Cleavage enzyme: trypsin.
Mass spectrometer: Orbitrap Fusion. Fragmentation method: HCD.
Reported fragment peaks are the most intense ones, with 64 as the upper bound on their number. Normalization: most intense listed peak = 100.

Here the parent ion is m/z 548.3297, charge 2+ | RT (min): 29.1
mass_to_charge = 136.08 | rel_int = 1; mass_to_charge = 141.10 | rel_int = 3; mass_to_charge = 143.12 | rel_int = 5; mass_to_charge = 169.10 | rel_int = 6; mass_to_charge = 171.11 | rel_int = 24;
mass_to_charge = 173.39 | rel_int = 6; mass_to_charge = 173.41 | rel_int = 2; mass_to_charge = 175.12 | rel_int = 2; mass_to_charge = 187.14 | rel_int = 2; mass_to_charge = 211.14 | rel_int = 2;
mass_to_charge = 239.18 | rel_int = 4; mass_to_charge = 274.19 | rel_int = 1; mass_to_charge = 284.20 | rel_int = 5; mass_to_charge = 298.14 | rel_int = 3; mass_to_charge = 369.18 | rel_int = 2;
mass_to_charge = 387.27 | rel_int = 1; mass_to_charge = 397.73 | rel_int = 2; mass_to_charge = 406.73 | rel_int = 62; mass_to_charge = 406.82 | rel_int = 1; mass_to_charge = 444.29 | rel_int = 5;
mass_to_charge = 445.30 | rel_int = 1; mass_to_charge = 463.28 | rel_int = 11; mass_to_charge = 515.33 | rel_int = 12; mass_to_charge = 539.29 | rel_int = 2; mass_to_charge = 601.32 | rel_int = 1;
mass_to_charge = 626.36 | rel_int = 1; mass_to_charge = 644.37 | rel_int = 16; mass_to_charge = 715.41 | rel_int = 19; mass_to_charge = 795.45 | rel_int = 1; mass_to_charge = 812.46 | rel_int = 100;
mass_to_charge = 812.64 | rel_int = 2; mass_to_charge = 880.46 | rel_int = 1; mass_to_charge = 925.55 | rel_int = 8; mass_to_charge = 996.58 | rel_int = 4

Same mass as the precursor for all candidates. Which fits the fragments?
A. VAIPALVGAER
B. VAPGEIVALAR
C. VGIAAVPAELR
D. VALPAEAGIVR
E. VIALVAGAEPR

D: VALPAEAGIVR. Series b and y, matched ions: 10 for A, 5 for B, 2 for C, 14 for D and 5 for E.

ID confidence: secure
Identified fragments:
- 141.10: int(PA-CO)
- 143.12: a2
- 169.10: int(PA)
- 171.11: b2
- 175.12: y1
- 211.14: int(LP)
- 274.19: y2
- 284.20: b3
- 298.14: int(PAE)
- 369.18: int(PAEA)
- 387.27: y3
- 397.73: y8-H2O²⁺
- 406.73: y8²⁺
- 444.29: y4
- 463.28: y9²⁺
- 515.33: y5
- 626.36: y6-H2O
- 644.37: y6
- 715.41: y7
- 812.46: y8
- 925.55: y9
- 996.58: y10